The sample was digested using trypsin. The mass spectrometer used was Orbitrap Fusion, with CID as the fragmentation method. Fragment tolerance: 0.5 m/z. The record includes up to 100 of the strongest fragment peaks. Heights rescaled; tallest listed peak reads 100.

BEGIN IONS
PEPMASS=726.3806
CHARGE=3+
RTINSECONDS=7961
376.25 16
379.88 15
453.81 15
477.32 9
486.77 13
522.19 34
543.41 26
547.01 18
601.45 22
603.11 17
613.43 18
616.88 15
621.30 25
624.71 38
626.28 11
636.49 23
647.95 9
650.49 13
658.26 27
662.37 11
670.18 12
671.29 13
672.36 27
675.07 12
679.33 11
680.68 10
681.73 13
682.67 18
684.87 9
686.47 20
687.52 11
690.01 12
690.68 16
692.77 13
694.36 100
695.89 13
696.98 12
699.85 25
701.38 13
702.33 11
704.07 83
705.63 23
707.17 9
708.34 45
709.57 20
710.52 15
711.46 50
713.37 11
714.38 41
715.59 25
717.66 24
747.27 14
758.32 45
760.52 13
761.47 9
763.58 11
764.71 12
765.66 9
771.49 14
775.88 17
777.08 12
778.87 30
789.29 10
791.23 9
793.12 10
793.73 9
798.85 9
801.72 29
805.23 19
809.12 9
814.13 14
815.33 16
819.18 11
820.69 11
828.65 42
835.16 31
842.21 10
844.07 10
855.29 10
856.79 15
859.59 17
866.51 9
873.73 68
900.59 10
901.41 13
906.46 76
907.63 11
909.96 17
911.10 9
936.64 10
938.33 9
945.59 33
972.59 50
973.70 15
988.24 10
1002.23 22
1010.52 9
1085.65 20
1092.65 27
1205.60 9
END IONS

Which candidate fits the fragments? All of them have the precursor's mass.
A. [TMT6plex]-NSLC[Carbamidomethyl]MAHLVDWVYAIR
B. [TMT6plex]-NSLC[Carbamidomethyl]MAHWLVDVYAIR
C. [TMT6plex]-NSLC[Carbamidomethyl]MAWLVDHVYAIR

Answer: C, [TMT6plex]-NSLC[Carbamidomethyl]MAWLVDHVYAIR.

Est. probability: 0.99
Peak assignments: [(486.77, "y8 2+"), (522.19, "y4"), (543.41, "y9 2+"), (621.30, "y5"), (636.49, "y10 2+"), (704.07, "b4"), (758.32, "y6"), (778.87, "b11 2+"), (828.65, "b12 2+"), (835.16, "b5"), (873.73, "y14 2+ or y7"), (906.46, "b6"), (907.63, "b6 isotope"), (909.96, "b13 2+"), (945.59, "b14 2+"), (972.59, "y8"), (973.70, "y8 isotope"), (1002.23, "b15 2+"), (1085.65, "y9"), (1205.60, "b8")]